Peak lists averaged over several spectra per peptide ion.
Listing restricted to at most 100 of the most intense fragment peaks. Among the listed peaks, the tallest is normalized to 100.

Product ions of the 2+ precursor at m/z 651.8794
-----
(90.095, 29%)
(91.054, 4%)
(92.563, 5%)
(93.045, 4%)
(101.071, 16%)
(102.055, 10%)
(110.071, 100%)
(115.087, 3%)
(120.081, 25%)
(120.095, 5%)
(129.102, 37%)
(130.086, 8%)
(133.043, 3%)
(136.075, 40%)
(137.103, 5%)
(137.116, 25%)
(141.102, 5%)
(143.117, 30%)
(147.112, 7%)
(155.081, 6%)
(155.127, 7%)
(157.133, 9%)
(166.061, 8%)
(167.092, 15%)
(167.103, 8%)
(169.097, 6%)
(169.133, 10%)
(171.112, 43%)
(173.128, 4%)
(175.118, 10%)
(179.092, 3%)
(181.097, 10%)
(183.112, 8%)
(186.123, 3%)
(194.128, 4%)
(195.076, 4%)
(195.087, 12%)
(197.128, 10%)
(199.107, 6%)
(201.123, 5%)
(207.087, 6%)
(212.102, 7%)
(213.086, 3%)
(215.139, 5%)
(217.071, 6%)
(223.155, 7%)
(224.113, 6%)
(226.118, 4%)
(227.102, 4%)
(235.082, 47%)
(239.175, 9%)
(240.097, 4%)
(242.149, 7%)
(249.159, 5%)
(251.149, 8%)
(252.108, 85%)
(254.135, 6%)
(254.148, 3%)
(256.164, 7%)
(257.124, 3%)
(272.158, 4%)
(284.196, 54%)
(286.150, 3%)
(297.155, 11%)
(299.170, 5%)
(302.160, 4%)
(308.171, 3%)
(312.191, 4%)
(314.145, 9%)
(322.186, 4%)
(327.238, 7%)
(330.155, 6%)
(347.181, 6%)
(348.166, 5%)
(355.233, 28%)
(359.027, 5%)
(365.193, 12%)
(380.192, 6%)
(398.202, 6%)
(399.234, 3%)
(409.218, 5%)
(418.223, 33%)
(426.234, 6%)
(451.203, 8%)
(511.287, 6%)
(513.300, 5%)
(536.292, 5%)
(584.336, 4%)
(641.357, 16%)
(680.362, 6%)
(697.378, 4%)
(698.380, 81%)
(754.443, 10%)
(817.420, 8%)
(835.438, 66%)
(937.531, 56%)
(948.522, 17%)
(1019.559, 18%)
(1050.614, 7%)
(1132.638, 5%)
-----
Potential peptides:
1) AVIAIHGGAGAISR[Label:13C(6)15N(4)] - very high, 99%
Modified residues: a heavy SILAC label on R14 | Chemical formula: C50[13C]6H97N15[15N]4O16 | Calculated monoisotopic mass: 1301.7443 Da | Cleavages seen: 9 of 13 | Protein: Isoaspartyl peptidase (iaaA, P37595) | Protein positions: 4-17
Peaks accounted for: 110.071: immonium H, 143.117: a2, 171.112: b2, 242.149: int GAI, 252.108: int HGG, 254.148: y2-H2O, 257.124: int GAGA, 272.158: y2, 284.196: b3, 308.171: int IHG, 322.186: int AIH, 327.238: a4, 355.233: b4, 365.193: int IHGG, 409.218: y9-H2O(2+), 418.223: y9(2+), 513.300: y5, 584.336: y6, 641.357: y7, 698.380: y8, 817.420: y9-H2O, 835.438: y9, 948.522: y10, 1019.559: y11, 1132.638: y12

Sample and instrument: The sample comes from Escherichia coli. Note that fragmentation was by HCD.